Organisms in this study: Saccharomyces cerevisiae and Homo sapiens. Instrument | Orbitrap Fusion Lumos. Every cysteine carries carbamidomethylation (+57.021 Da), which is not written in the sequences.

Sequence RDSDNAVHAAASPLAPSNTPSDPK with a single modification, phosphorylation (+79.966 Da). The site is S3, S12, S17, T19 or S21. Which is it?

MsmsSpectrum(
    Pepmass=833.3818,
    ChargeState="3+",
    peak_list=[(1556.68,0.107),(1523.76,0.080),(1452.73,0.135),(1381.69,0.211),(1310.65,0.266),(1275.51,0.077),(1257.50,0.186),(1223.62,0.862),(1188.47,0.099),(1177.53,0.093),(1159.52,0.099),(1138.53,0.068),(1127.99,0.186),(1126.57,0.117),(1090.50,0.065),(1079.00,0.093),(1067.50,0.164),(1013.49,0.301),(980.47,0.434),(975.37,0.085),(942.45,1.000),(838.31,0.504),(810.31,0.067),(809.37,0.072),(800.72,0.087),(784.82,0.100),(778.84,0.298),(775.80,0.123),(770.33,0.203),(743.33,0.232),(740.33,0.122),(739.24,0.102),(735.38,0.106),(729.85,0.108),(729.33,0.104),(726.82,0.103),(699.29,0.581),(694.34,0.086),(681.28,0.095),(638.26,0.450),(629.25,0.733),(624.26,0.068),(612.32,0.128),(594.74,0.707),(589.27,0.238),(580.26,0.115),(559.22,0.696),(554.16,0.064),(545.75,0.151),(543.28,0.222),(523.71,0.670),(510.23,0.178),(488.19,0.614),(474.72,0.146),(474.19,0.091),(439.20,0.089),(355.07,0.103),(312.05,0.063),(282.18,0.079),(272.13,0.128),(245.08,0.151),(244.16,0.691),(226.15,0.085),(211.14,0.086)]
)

The site is S3: RDS[Phospho]DNAVHAAASPLAPSNTPSDPK. The fragment evidence, b9++ at 523.71, b10++ at 559.22 and b11++ at 594.74, agrees with S3 but not with S12. S3 accounts for b11++ at 594.74, y9 at 942.45 and y12 at 1223.62, which S17 cannot do. ion(s): b11++ at 594.74, y9 at 942.45 and y12 at 1223.62 | fits: S3 | does not fit: T19.

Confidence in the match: 0.99
Identified fragments: internal PL = 211.14; y2-H2O = 226.15; y2 = 244.16; b2 = 272.13; internal PLA = 282.18; b8-H3PO4++ = 439.20; b9-H3PO4++ = 474.72; b8++ = 488.19; b10-H3PO4++ = 510.23; b9++ = 523.71; y5 = 543.28; b11-H3PO4++ = 545.75; b4 = 554.16; b10++ = 559.22; b12-H3PO4++ = 589.27; b11++ = 594.74; y12++ = 612.32; b12-H2O++ = 629.25; b12++ = 638.26; b14-H3PO4++ = 694.34; b15-H3PO4++ = 729.85; b6 = 739.24; b7-H3PO4 = 740.33; b14++ = 743.33; b15-NH3++ = 770.33; b15++ = 778.84; precursor-H3PO4+++ = 800.72; a7 = 810.31; b7 = 838.31; y9 = 942.45; b8 = 975.37; y10 = 1013.49; b22-H3PO4++ = 1079.00; b11-H3PO4 = 1090.50; y11 = 1126.57; b22++ = 1127.99; b12-H3PO4 = 1177.53; b11 = 1188.47; y12 = 1223.62; b12-H2O = 1257.50; b12 = 1275.51; y13 = 1310.65; y14 = 1381.69; y15 = 1452.73; y16 = 1523.76; b15 = 1556.68